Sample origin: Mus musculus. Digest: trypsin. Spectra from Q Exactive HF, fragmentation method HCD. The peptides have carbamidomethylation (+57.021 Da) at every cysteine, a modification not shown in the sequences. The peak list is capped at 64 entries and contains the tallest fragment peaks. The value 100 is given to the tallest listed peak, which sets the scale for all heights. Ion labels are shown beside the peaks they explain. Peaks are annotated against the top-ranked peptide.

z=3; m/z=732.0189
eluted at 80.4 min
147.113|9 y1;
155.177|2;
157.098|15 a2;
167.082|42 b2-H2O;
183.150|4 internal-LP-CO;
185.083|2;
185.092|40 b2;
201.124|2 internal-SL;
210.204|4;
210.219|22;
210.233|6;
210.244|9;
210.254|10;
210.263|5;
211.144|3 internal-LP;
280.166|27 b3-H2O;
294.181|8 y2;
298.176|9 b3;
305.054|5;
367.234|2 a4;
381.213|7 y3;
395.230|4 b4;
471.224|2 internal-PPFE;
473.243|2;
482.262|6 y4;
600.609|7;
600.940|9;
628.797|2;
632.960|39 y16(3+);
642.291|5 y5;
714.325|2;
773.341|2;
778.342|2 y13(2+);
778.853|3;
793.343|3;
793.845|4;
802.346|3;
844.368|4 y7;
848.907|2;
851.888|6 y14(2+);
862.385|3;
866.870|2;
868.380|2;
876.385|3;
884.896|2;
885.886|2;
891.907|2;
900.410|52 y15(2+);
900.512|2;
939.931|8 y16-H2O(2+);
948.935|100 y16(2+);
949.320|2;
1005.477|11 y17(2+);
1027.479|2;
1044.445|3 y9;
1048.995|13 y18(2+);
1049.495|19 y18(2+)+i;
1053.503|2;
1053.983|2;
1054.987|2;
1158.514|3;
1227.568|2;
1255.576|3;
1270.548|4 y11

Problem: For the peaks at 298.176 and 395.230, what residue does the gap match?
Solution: The two peaks differ by 97.054; this matches proline (P), residue mass 97.053.

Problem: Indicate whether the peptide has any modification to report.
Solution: No, none.

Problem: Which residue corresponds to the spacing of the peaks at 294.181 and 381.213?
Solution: For a gap of 87.032, the match is serine (S), with residue mass 87.032.

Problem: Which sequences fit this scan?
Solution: PSLPPFERPEAEAMCTSFK, probability 99%